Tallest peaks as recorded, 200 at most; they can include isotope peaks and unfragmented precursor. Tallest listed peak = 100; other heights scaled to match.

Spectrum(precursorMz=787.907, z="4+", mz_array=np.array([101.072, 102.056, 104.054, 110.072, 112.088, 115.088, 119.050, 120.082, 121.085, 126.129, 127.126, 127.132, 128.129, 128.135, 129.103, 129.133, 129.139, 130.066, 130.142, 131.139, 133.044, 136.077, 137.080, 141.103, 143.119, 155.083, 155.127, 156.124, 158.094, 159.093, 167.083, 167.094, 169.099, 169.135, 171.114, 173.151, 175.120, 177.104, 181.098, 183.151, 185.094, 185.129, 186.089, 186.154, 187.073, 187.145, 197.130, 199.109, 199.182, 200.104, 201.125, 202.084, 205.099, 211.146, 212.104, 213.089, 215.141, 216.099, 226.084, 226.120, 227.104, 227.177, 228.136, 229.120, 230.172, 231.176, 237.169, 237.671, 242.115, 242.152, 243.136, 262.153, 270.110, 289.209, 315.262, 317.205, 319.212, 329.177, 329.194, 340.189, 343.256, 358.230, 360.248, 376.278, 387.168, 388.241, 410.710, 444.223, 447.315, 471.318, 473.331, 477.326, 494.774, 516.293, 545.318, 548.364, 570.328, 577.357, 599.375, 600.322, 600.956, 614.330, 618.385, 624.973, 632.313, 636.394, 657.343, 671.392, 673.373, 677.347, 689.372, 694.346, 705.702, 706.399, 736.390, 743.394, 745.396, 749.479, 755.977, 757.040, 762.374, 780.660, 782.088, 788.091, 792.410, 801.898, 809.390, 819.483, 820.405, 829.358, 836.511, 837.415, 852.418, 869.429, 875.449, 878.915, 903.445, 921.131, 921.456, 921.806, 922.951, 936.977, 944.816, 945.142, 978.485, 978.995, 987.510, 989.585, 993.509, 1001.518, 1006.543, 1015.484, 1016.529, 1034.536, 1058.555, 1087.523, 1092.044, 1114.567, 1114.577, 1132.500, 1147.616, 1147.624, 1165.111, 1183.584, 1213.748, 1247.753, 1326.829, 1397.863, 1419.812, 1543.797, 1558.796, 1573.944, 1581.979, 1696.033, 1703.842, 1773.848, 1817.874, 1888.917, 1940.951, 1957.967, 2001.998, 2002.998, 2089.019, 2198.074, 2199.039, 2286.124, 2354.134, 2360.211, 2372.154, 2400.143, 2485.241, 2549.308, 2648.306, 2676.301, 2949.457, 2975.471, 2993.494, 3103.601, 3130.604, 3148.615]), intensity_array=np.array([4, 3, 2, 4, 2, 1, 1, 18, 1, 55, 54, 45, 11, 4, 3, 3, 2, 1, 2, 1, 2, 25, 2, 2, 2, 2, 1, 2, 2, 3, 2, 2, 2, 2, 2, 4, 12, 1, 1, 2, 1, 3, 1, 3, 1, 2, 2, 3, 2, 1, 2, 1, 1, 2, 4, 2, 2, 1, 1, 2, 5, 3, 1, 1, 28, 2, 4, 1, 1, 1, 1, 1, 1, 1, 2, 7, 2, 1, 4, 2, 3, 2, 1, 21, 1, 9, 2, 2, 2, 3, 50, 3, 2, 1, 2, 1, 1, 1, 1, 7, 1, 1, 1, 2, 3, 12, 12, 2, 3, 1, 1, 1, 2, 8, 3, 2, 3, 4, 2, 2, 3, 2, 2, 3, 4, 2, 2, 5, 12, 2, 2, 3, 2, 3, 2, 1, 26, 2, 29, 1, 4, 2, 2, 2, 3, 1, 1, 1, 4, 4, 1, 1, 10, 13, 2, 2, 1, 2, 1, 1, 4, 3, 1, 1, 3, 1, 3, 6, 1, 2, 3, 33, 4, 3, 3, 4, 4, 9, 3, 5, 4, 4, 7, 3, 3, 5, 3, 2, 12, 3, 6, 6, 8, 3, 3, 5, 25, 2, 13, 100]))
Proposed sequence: unassigned
Neutral mass: 3147.599 Da

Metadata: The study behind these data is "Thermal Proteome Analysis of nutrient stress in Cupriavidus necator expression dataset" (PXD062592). Material from Cupriavidus necator H16 was analysed. Experimental condition: strain: H16; material: cells. The peptides result from digestion with trypsin. These spectra were measured on Q Exactive. These are deconvoluted peaks, so an ion of higher charge, the precursor included, can appear at its 1+ m/z.